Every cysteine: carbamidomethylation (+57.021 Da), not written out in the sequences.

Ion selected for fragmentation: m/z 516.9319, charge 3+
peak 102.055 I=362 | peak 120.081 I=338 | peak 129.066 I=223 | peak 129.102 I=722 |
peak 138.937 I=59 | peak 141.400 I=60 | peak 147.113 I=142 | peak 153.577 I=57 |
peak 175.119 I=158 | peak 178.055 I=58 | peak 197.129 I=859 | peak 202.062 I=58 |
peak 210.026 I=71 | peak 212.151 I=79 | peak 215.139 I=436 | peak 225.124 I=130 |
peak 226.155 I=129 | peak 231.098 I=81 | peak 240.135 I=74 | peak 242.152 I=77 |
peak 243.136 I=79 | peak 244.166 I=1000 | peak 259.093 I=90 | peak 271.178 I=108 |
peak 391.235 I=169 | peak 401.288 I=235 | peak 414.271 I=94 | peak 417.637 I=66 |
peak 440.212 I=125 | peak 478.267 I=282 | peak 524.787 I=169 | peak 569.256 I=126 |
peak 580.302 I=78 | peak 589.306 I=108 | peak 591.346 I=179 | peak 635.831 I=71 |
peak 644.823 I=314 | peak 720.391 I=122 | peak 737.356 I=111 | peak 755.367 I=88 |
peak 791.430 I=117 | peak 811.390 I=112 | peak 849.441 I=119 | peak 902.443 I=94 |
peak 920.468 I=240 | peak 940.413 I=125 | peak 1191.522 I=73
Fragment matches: 102.055 a1, 120.081 Imm-F, 129.102 y1-H2O, 147.113 y1, 215.139 a2, 225.124 b2-H2O, 226.155 y2-H2O, 231.098 EE-CO internal, 243.136 b2, 244.166 y2, 259.093 EE internal, 391.235 y3, 478.267 y4, 524.787 y9++, 580.302 y10-H2O++, 589.306 y10++, 591.346 y5, 644.823 y11-H2O++, 720.391 y6, 811.390 b7-H2O, 849.441 y7, 920.468 y8, 940.413 b8-H2O
What it could be:
1) EIEEKAEELSFPK 99%
Modified residues: none
Mass error: +1.3 ppm
Intensity explained: 64%
Bonds covered: 11 of 12
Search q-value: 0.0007

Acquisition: Digestion: trypsin. MS/MS on Q Exactive, fragmentation by HCD.